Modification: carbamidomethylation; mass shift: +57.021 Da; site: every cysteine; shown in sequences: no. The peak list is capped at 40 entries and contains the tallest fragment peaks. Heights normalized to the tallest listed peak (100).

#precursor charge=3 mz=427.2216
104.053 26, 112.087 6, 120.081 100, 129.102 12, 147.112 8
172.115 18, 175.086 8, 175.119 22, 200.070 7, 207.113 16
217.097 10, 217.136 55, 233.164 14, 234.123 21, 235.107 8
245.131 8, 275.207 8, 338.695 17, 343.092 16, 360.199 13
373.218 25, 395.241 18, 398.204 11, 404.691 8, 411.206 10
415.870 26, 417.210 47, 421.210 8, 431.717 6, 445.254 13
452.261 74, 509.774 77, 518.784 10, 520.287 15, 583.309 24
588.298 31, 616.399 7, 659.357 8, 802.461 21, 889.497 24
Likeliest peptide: NFDNIRFPTR
Match confidence: 99%
Also possible: none
PTMs: none
Calculated monoisotopic mass: 1278.6469 Da
Share of listed intensity explained: 48%
Cleavages seen: 8 of 9
Organism: Bacillus atrophaeus
Order taken from the database: P8-T9
Annotated peaks:
- 175.119: y1 +R
- 373.218: y3 +PT
- 520.287: y4 +F
- 338.695: y5 2+ +R
- 395.241: y6 2+ +I
- 452.261: y7 2+ +N
- 509.774: y8 2+ +D
- 583.309: y9 2+ +F
- 659.357: y5-NH3
- 234.123: a2
- 112.087: imm(R-NH3)
- 120.081: imm(F)

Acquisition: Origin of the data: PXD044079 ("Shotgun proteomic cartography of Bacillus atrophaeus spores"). The sample was taken from Bacillus atrophaeus ATCC 9372. Digested with trypsin. The instrument in this experiment was Q Exactive HF.